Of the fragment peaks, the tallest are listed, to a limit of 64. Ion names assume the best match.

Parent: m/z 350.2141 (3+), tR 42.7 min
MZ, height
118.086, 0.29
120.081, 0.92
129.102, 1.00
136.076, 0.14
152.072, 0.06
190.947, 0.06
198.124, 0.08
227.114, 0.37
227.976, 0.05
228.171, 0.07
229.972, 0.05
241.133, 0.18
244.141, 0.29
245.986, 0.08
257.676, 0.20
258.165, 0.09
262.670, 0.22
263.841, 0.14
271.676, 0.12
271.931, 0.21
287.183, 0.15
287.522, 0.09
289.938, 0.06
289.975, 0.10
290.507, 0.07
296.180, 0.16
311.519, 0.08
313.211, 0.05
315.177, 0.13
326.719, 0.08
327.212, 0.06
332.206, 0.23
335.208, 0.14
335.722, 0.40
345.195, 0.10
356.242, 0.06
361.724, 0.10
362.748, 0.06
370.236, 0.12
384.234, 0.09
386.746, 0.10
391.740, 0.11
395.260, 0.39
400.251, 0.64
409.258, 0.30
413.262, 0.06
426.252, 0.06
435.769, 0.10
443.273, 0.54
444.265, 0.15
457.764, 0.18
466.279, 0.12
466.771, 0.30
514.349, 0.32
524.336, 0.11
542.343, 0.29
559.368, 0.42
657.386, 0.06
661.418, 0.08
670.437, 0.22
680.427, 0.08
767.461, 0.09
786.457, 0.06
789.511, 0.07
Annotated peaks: y1 +V at 118.09; b2 +SR at 244.14; b3 +A at 315.18; b4 +K at 443.27; b5 +V at 542.34; b5^2 at 271.68; b6 +K at 670.44; b6^2 at 335.72; b7^2 +F at 409.26; b8^2 +N at 466.28; b2-NH3 at 227.11; b4-NH3 at 426.25; b5-H2O at 524.34; b5-H2O^2 at 262.67; b6-H2O^2 at 326.72; b6-NH3^2 at 327.21; b7-H2O^2 at 400.25; b8-NH3^2 at 457.76; a3 at 287.18; a5 at 514.35; int KV at 228.17; int RAK at 356.24; F immonium at 120.08
Proposed peptide: SRAKVKFNV (prob. 99%)
Theoretical neutral mass: 1047.6189 Da
Mass error: +1.5 ppm
Bonds covered: 7 of 8
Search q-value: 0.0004
Taxon: Homo sapiens
Residues the ladder does not order: S1-R2

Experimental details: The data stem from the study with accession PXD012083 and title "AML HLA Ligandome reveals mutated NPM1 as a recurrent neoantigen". Sample species: Homo sapiens. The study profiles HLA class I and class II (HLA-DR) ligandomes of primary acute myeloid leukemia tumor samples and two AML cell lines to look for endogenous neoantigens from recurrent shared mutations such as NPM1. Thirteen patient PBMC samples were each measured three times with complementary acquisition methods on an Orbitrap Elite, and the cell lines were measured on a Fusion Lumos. Experimental condition: material: peripheral blood mononuclear cells; clinical group: acute myeloid leukemia; extract: HLA-bound peptides (immunoprecipitation). Note that the peptides were measured with no protease digestion. Spectra were acquired by HCD fragmentation.